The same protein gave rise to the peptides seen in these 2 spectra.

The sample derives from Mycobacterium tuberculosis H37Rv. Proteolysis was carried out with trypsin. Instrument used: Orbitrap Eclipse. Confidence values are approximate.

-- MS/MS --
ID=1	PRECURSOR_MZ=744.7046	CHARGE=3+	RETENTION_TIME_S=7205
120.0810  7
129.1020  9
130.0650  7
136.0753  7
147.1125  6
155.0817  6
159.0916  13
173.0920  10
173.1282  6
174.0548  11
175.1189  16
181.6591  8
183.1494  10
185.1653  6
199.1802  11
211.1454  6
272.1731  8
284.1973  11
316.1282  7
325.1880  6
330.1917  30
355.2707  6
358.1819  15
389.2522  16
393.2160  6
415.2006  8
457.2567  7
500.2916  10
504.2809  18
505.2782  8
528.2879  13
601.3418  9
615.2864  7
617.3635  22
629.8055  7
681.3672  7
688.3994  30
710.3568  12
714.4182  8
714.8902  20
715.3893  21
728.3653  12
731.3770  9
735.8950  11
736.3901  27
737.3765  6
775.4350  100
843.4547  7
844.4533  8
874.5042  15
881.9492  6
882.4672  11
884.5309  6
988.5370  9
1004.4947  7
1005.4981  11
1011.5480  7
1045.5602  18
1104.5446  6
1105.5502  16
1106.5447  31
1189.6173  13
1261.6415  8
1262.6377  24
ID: EAPLM(ox)GIWEGSGNVSALDTLR
Posterior probability: 99%
Peak annotations: Imm-W (159.0916) | a2+ (173.0920) | y1+ (175.1189) | int. GSGN (316.1282) | int. PLM(ox) (358.1819) | y3+ (389.2522) | b4-H2O+ (393.2160) | int. PLM(ox)G (415.2006) | y4+ (504.2809) | int. PLM(ox)GI (528.2879) | b6+ (615.2864) | y5+ (617.3635) | y6+ (688.3994) | b7-H2O+ (710.3568) | b7+ (728.3653) | y7+ (775.4350) | y8+ (874.5042) | y9+ (988.5370) | y10+ (1045.5602) | y12+ (1189.6173)

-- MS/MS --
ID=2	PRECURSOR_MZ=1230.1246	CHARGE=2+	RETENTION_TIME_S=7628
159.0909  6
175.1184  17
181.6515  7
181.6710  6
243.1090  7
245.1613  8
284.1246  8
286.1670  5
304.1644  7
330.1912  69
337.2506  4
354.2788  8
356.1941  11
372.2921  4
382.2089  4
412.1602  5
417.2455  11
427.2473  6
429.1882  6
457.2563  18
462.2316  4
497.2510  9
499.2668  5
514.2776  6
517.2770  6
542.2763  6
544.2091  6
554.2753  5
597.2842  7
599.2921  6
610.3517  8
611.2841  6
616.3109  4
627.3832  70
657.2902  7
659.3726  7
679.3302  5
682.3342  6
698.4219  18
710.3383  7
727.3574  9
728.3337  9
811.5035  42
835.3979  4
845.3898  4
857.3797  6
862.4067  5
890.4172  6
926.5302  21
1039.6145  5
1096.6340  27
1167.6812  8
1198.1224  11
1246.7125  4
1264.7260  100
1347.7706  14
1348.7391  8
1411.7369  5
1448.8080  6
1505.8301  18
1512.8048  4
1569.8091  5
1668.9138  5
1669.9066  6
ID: LGGQWGGAYGTM(ox)PAGLDLAPILER
Posterior probability: 99%
Peak annotations: Imm-W (159.0909) | y1+ (175.1184) | int. GGQ (243.1090) | y2+ (304.1644) | b4+ (356.1941) | y3+ (417.2455) | int. GGQW (429.1882) | a5+ (514.2776) | b5+ (542.2763) | b6+ (599.2921) | y5-NH3+ (610.3517) | y5+ (627.3832) | y6+ (698.4219) | b8-NH3+ (710.3383) | b8+ (727.3574) | y7+ (811.5035) | b9+ (890.4172) | y8+ (926.5302) | y9+ (1039.6145) | y10+ (1096.6340) | y11+ (1167.6812) | p-CH4SO++ (1198.1224) | y12-H2O+ (1246.7125) | y12+ (1264.7260) | y13-CH4SO+ (1347.7706) | y13+ (1411.7369) | y14-CH4SO+ (1448.8080) | y15-CH4SO+ (1505.8301) | y14+ (1512.8048) | y15+ (1569.8091)

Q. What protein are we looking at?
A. Probable acyl-CoA dehydrogenase FadE8 (fadE8, I6X9J0).

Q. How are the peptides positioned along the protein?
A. EAPLMGIWEGSGNVSALDTLR (414-434), LGGQWGGAYGTMPAGLDLAPILER (514-537).

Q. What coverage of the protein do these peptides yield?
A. They cover 45 of 542 residues (8%).